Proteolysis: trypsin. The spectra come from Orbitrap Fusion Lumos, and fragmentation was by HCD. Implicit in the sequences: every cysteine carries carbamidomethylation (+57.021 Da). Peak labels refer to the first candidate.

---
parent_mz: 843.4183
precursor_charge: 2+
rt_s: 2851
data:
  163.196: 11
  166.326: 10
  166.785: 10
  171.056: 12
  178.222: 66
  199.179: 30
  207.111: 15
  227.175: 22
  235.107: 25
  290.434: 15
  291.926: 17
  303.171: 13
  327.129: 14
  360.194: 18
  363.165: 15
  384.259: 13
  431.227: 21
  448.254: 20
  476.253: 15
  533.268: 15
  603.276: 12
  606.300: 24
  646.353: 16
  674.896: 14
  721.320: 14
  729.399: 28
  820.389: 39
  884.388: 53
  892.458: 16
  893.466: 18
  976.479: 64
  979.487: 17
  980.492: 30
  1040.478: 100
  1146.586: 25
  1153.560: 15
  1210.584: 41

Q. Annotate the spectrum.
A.
360.194: y4
606.300: y6
721.320: y7
884.388: y8
1040.478: y10
1153.560: y11
1210.584: y12
235.107: b2
363.165: b4
476.253: b5
533.268: b6
646.353: b7
820.389: y8-CH4SO
976.479: y10-CH4SO
1146.586: y12-CH4SO
207.111: a2
448.254: a5

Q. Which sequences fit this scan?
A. AYAGLGIGVYDVM[+15.9949]GAGR (0.99)